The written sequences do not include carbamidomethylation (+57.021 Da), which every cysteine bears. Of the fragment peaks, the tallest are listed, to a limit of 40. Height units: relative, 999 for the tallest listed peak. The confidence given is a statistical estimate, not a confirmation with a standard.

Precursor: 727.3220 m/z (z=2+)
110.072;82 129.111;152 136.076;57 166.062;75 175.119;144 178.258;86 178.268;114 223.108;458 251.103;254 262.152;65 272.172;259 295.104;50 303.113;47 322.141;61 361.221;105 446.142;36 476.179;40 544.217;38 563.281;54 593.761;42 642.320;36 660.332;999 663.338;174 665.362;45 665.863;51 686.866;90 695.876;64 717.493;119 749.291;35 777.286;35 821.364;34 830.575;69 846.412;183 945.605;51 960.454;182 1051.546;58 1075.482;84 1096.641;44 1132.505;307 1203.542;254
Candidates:
#1 SYAGDNWPSDVSR	confident, 99%
Mods: none | Theoretical neutral mass: 1452.6270 Da | Share of listed intensity explained: 65% | Backbone bonds with an ion: 10 of 12 | Source protein: Probable molecular chaperone heat shock protein, Hsp70 family (RHE_CH01303, Q2KAM8) | Species: Rhizobium etli | Observed mass: 1452.629 Da
Identified fragments:
immonium Y: 136.076
y1: 175.119
a2: 223.108
b2: 251.103
y2: 262.152
b3: 322.141
y3: 361.221
b5-18: 476.179
y5: 563.281
y11-17^2: 593.761
y6-18: 642.320
y6: 660.332
b7-17: 777.286
y7: 846.412
y8: 960.454
y9: 1075.482
y10: 1132.505
y11: 1203.542

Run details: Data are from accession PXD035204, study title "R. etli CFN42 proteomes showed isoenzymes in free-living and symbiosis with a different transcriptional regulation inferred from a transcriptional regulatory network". The sample derives from Rhizobium etli CFN 42. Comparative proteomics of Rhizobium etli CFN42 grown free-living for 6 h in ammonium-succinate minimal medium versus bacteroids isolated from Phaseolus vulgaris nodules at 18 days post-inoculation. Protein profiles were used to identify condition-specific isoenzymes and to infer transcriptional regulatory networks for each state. Conditions of this sample: strain: CFN42; material: free-living cells; setting: free-living culture; time: 6 h growth; medium: minimal medium with ammonium chloride and succinate. Enzyme used for proteolysis: trypsin. Fragmentation was carried out by HCD, with LTQ as the instrument.